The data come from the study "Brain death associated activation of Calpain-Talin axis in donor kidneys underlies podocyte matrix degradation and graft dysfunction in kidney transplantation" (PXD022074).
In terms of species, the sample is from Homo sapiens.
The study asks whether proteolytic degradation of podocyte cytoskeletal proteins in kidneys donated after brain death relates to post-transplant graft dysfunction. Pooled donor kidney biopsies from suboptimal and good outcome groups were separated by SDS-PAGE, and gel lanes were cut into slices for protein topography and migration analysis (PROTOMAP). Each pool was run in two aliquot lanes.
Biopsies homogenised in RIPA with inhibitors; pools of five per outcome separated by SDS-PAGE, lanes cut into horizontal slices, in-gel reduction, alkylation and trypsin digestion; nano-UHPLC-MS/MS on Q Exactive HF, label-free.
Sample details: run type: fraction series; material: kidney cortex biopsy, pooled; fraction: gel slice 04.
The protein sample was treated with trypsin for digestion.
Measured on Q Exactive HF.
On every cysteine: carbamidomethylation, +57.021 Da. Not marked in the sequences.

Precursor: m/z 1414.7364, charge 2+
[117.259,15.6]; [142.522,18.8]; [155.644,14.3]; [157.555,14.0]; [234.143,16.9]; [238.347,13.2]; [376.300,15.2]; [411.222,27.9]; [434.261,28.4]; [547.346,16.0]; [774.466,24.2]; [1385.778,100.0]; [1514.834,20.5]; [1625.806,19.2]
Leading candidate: LTDENMSPLEALEPVLSSQNILSISK
Reliability: 0.60
Lower-ranked matches: -
Annotated peaks:
234.143  y(2)
434.261  y(4)
547.346  y(5)
774.466  y(7)
1385.778  y(13)
1514.834  y(14)
411.222  int PLEA